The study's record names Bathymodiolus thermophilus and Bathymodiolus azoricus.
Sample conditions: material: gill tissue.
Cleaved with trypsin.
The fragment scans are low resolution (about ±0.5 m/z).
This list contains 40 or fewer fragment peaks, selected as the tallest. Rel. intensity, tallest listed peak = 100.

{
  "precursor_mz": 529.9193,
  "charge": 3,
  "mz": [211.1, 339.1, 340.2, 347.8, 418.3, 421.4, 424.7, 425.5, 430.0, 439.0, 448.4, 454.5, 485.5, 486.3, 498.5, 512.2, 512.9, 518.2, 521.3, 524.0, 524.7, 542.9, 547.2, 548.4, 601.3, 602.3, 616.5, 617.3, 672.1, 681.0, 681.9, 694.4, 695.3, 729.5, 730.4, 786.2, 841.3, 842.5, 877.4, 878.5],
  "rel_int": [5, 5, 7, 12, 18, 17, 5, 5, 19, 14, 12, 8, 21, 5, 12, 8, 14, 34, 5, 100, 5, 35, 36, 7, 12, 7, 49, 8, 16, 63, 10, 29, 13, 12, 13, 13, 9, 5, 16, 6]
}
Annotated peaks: 418.3 is y3+ +NER | 547.2 is y4+ +E | 694.4 is y5+ +F | 347.8 is y5++ | 841.3 is y6+ +F | 421.4 is y6++ | 485.5 is y7++ +K | 542.9 is y8++ +D | 616.5 is y9++ +F | 681.0 is y10++ +E | 454.5 is y10+++ | 730.4 is y11++ +V | 521.3 is b8++ | 672.1 is y10-H2O++ | 211.1 is b2-NH3+ | 339.1 is b3-H2O+ | 340.2 is b3-NH3+ | 601.3 is b5-H2O+ | 439.0 is b7-H2O++ | 512.2 is b8-H2O++ | 524.0 is precursor-H2O+++ | 548.4 is y4+ isotope | 695.3 is y5+ isotope | 842.5 is y6+ isotope
Putative peptide: QVEFDKFFENER
ID confidence: 99%
Mods: none; Chemical formula: C72H102N18O23; Explained intensity: 73%; Precursor neutral mass: 1586.736 Da; Stretches of unproven order: N10-R12